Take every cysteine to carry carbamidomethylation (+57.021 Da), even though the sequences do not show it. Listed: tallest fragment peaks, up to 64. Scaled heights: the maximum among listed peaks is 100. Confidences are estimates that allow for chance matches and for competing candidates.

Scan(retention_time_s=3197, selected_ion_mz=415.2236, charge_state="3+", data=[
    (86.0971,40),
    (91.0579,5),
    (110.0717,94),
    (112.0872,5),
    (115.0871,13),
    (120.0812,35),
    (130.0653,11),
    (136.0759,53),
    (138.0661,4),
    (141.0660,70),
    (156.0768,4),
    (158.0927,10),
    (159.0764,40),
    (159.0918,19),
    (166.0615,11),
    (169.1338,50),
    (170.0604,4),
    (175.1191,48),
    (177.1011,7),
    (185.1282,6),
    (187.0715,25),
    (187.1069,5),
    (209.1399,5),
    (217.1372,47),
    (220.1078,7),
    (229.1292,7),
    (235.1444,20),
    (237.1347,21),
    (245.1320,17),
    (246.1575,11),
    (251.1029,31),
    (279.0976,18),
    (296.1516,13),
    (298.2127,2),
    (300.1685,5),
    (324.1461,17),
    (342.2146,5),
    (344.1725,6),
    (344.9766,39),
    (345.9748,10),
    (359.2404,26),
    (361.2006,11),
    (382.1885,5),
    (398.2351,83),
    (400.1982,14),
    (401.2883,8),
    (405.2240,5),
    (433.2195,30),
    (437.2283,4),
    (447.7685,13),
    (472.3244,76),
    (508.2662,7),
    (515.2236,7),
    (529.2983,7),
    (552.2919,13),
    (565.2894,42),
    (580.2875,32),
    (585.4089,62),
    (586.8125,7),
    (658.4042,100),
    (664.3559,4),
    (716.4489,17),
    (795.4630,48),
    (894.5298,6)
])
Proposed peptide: ADYVHWLLAR (confidence 99%)
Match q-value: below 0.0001 | From protein: HipA-like kinase domain-containing protein (FRAAL1770, Q0RPV7) | Position in protein: 225-234 | Order taken from the database: none
Ion assignments:
- imm(L/I), 86.0971
- imm(H), 110.0717
- imm(R-NH3), 112.0872
- imm(Y), 136.0759
- y1-NH3, 158.0927
- a2, 159.0764
- imm(W), 159.0918
- y1, 175.1191
- LA internal, 185.1282
- b2, 187.0715
- VH-CO internal, 209.1399
- y2-NH3, 229.1292
- VH internal, 237.1347
- y2, 246.1575
- DY-CO internal, 251.1029
- DY internal, 279.0976
- HW-CO internal, 296.1516
- LLA internal, 298.2127
- WL internal, 300.1685
- HW internal, 324.1461
- y3-NH3, 342.2146
- y3, 359.2404
- y6++, 398.2351
- YVH internal, 400.1982
- HWL internal, 437.2283
- y7++, 447.7685
- y4, 472.3244
- DYVH internal, 515.2236
- y8++, 529.2983
- y9++, 586.8125
- y5, 658.4042
- y6, 795.4630
- y7, 894.5298

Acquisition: organism=Frankia alni ACN14a. Experimental condition: strain: ACN14a. The sample was digested using trypsin. The data come from Q Exactive.